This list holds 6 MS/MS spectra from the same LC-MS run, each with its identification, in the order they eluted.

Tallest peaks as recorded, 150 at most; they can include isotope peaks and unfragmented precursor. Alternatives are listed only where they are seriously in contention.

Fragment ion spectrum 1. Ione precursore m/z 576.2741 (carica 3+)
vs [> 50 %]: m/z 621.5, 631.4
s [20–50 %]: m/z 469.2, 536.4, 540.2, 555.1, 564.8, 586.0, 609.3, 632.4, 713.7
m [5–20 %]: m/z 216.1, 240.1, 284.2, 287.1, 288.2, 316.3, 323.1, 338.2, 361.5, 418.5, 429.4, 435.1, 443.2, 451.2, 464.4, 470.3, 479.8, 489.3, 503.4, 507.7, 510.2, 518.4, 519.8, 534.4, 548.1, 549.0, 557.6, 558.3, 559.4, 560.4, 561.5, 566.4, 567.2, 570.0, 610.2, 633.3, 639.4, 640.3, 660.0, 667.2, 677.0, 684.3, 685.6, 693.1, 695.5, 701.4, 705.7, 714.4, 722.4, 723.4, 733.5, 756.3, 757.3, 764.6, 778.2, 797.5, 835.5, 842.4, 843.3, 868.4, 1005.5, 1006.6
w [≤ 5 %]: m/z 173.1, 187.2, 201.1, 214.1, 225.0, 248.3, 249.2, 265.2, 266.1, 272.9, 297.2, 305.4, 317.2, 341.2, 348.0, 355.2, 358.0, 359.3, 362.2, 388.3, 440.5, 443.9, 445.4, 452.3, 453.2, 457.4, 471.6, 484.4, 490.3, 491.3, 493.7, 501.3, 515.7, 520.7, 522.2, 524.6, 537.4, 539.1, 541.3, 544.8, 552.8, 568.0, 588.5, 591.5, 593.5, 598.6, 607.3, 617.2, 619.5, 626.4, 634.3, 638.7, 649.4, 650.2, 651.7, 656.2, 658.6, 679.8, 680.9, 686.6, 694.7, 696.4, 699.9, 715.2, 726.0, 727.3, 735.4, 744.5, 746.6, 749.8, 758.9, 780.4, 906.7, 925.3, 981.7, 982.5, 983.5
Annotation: y3 +YLR 451.2; y4 +D 566.4; y6 +EM(ox) 842.4; y7 +Y 1005.5; y7++ 503.4; y10++ +EHL 693.1; b4 609.3; b5 +L 722.4; b6++ +Y 443.2; y3 M+1 452.3; b4 M+1 610.2; b5 M+1 723.4; y6 M+1 843.3; y7 M+1 1006.6
Interpretation: WREHLYEM(ox)DYLR, probability 0.99
Mods: oxidation on M8 | Theoretical neutral mass: 1725.7933 Da | Precursor mass error: +4.1 ppm | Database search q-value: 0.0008 | Protein match: Protein translocase subunit SecA (secA, U1GM93) | Location: 765-776 | Neutral mass: 1725.800 Da | Residues the ladder does not order: W1-R2, E3-H4, E7-M8, Y10-R12

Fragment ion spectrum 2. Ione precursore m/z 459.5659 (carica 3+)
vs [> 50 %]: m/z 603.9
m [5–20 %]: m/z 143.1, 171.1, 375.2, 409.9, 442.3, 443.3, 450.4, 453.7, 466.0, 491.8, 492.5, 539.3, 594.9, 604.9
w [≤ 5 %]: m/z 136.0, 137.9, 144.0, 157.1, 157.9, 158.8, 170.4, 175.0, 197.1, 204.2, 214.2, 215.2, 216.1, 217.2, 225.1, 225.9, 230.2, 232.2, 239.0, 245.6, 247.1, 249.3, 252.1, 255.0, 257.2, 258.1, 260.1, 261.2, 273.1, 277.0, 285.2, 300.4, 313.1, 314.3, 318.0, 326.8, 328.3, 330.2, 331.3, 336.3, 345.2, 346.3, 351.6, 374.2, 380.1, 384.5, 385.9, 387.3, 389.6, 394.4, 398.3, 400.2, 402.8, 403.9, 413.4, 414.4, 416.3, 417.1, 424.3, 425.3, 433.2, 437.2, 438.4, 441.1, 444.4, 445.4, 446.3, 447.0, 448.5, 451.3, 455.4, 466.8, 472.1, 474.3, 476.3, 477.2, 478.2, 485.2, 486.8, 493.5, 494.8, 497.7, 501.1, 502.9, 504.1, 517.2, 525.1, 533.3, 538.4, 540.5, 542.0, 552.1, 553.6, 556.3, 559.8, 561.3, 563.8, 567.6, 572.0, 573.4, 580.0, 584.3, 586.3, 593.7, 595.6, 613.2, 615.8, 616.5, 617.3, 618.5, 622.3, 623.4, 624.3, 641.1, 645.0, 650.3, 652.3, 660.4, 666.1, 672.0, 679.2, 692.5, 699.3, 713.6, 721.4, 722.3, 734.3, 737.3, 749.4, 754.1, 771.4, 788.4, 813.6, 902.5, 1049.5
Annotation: y1 +R 175.0; y2 +G 232.2; y3 +L 345.2; y4 +M 476.3; y5 +F 623.4; y8++ +GHI 466.0; y9++ +M(ox) 539.3; y10++ +E 603.9; b2 +GI 171.1; b10++ 573.4; y10-H2O++ 594.9; a2 143.1; y4 M+1 477.2
Interpretation: GIEM(ox)GHIFMLGR, probability 0.98
Mods: oxidation on M4 | Theoretical neutral mass: 1375.6741 Da | Precursor mass error: +1.3 ppm | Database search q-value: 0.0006 | Protein match: Proline--tRNA ligase (proS, U1F940) | Location: 424-435 | Neutral mass: 1375.676 Da | Residues the ladder does not order: G1-I2, G5-I7

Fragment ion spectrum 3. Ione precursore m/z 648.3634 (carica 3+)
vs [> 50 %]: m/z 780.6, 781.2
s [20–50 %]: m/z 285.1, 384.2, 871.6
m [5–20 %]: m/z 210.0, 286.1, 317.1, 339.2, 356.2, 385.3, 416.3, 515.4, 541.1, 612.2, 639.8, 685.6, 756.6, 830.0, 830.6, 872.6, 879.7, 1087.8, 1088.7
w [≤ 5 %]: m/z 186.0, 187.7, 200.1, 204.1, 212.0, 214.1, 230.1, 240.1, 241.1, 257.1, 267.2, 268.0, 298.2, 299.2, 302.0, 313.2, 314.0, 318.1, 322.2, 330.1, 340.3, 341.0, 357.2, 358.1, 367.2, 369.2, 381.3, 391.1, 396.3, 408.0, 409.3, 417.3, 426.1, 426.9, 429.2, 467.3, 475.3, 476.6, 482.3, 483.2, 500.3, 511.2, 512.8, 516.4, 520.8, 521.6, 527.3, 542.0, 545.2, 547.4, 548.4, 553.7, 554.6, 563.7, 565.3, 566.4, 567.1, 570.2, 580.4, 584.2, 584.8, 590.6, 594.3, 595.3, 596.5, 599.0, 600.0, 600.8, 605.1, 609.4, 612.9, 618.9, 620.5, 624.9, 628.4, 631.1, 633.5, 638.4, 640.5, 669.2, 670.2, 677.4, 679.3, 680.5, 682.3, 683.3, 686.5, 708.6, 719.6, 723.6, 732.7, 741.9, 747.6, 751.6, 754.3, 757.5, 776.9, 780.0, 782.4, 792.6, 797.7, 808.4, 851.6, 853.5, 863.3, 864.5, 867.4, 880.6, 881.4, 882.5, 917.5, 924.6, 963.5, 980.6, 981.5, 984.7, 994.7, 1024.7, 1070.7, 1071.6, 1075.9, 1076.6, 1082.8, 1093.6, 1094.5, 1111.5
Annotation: y12++ 682.3; y14++ +PV 780.6; y15++ +V 830.0; y16++ +V 879.7; b2 +AN 186.0; b3 +V 285.1; b4 +V 384.2; b6 +PV 580.4; b3-NH3 268.0; b4-NH3 367.2; a3 257.1; a4 356.2; b4 M+1 385.3
Interpretation: ANVVPVGVDQLPHIEVTR, probability 0.90
Mods: none | Theoretical neutral mass: 1942.0636 Da | Precursor mass error: +2.4 ppm | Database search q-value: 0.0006 | Neutral mass: 1942.068 Da | Residues the ladder does not order: A1-N2, P5-V6, G7-R18

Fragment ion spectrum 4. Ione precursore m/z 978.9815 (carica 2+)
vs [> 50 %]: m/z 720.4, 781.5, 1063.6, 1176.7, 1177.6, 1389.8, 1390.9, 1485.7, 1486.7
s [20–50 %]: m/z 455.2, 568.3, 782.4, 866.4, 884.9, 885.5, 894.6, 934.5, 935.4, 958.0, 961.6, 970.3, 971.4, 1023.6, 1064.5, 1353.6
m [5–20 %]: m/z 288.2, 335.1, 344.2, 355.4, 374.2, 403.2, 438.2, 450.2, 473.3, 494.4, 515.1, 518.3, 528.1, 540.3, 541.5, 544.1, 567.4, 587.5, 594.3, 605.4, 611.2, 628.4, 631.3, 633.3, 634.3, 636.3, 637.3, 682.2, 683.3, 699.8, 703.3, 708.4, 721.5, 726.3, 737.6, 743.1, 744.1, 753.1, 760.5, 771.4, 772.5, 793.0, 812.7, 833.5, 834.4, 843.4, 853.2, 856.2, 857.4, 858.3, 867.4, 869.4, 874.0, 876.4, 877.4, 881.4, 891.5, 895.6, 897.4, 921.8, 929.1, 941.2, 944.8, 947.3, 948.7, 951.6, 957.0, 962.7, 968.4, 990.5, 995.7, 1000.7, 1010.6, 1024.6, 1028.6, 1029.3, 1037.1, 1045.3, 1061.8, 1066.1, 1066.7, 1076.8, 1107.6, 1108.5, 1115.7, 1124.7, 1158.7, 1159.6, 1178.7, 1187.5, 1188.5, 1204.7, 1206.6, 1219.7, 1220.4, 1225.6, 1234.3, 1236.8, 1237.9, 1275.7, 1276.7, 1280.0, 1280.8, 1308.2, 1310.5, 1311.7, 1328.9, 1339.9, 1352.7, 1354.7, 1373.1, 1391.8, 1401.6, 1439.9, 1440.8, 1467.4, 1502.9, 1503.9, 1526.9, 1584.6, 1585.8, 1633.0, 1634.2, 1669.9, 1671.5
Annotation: y2 +LR 288.2; y3 +D 403.2; y4 +D 518.3; y5 +D 633.3; y6 +S 720.4; y7 +L 833.5; y8 +T 934.5; y9 +E 1063.6; y10 +L 1176.7; y11 +V 1275.7; y12 +N 1389.8; y13 +L 1502.9; b4 455.2; b5 +L 568.3; b7 +NV 781.5; b8 +L 894.6; b9 +E 1023.6; b10 +T 1124.7; b13 +LSD 1439.9; b15 +DD 1669.9; y6-NH3 703.3; y10-H2O 1158.7; b8-NH3 877.4; b10-NH3 1107.6; b11-H2O 1219.7; a5 540.3; prec-H2O++ 970.3; y6 M+1 721.5; b7 M+1 782.4; y7 M+1 834.4; b8 M+1 895.6; b9 M+1 1024.6; y9 M+1 1064.5; y10 M+1 1177.6; y12 M+1 1390.9; b13 M+1 1440.8
Interpretation: TSHELNVLETLSDDDLR, probability 0.99
Mods: none | Theoretical neutral mass: 1955.9436 Da | Precursor mass error: +2.5 ppm | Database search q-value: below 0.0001 | Neutral mass: 1955.948 Da | Residues the ladder does not order: T1-E4, L16-R17

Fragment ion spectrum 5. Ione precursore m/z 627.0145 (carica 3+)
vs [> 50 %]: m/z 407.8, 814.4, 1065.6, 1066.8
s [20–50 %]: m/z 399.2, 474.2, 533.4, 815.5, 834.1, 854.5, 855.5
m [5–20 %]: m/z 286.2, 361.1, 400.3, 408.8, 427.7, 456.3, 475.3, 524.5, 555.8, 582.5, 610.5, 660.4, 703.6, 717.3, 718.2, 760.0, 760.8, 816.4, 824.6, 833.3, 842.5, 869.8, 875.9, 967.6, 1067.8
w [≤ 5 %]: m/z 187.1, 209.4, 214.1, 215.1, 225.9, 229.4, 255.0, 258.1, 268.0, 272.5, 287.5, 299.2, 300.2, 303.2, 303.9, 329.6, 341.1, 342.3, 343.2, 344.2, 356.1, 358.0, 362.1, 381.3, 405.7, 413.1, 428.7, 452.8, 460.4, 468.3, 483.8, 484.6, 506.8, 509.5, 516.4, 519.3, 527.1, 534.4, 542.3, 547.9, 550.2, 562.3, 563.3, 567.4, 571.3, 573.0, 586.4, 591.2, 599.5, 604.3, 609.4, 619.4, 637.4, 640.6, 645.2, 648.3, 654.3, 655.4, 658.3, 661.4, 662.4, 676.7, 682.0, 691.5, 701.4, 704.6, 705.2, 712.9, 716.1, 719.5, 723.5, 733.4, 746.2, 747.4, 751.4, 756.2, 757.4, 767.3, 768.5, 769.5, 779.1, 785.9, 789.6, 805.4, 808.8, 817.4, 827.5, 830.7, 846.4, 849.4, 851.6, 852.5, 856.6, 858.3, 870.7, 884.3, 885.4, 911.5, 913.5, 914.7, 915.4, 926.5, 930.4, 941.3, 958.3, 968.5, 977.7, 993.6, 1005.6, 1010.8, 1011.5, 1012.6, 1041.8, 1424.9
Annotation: y3 +ADR 361.1; y4 +L 474.2; y5 +W 660.4; y6 +G 717.3; y7 +P 814.4; y7++ 407.8; y8 +V 913.5; y10++ +LP 562.3; y14++ 833.3; b2 +TL 215.1; b4 +QL 456.3; b8++ 483.8; b9 +V 1065.6; b9++ 533.4; b11++ +PG 610.5; a2 187.1; b12++ or y12-H2O++ 703.6; b13++ or y13-H2O++ 760.0; y3 M+1 362.1; y4 M+1 475.3; y5 M+1 661.4; y6 M+1 718.2; y7 M+1 815.5; y8 M+1 914.7
Interpretation: TLQLYHLPVPGWLADR, probability 0.99
Mods: none | Theoretical neutral mass: 1878.0152 Da | Precursor mass error: +3.4 ppm | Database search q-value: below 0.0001 | Protein match: o-succinylbenzoate synthase (menC, U1GCF5) | Location: 2-17 | Neutral mass: 1878.022 Da | Residues the ladder does not order: T1-L2, Q3-L4, Y5-H6, L7-P8, A14-R16

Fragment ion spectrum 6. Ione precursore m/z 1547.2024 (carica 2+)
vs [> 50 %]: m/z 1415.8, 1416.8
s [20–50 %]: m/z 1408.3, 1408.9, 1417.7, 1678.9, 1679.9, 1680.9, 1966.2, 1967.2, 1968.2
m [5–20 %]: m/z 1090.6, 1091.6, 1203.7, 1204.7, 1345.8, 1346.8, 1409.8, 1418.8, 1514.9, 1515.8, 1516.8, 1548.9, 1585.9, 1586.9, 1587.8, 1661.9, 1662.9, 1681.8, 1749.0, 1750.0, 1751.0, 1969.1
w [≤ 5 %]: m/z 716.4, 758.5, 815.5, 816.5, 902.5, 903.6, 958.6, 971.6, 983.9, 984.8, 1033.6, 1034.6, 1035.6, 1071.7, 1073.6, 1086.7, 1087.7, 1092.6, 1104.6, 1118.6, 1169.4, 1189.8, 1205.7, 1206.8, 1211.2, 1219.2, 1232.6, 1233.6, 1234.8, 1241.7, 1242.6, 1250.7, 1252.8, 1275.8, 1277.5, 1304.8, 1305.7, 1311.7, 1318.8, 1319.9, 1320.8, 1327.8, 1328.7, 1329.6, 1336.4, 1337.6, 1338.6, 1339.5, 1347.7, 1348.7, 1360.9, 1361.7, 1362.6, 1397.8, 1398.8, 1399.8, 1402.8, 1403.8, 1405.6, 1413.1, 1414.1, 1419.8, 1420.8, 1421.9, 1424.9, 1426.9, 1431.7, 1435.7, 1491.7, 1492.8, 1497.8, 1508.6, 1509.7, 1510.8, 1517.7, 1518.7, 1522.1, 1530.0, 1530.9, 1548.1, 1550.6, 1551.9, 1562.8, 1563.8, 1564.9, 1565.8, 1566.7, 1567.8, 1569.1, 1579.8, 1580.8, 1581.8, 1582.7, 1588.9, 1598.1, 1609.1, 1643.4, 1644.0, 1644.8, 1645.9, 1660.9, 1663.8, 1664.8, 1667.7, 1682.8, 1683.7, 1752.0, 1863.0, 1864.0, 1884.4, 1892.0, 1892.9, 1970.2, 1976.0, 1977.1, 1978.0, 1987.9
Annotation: y7 815.5; y8 +S 902.5; y9 +M 1033.6; y10 +G 1090.6; y11 +I 1203.7; y13 +PD 1415.8; y14 +V 1514.9; y15 +A 1585.9; y16 +Y 1749.0; b13 1345.8; b14 +Y 1508.6; b15 +A 1579.8; b16 +V 1678.9; y13-H2O 1397.8; y27-H2O++ 1408.9; b13-NH3 1328.7; b14-NH3 1491.7; b16-H2O 1660.9; b16-NH3 1661.9; y8 M+1 903.6; b13-NH3 M+1 1329.6; b13 M+1 1346.8; b14-NH3 M+1 1492.8; b16-NH3 M+1 1662.9
Interpretation: MQDAGAAALEC(cam)NIYAVPDIGMSGPEIEDR, probability 0.90
Mods: carbamidomethylation on C11 | Theoretical neutral mass: 3092.3889 Da | Precursor mass error: +0.4 ppm | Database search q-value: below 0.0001 | Protein match: Dihydroorotate dehydrogenase 2 (H641_03812, U1FC64) | Location: 126-154 | Neutral mass: 3092.390 Da | Residues the ladder does not order: M1-I13, P17-D18, G23-R29

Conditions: Material from Cutibacterium granulosum DSM 20700 was analysed. For digestion, trypsin was used. MS instrument: Orbitrap Fusion Lumos | fragmentation: CID. The fragment scans are low resolution (about ±0.5 m/z).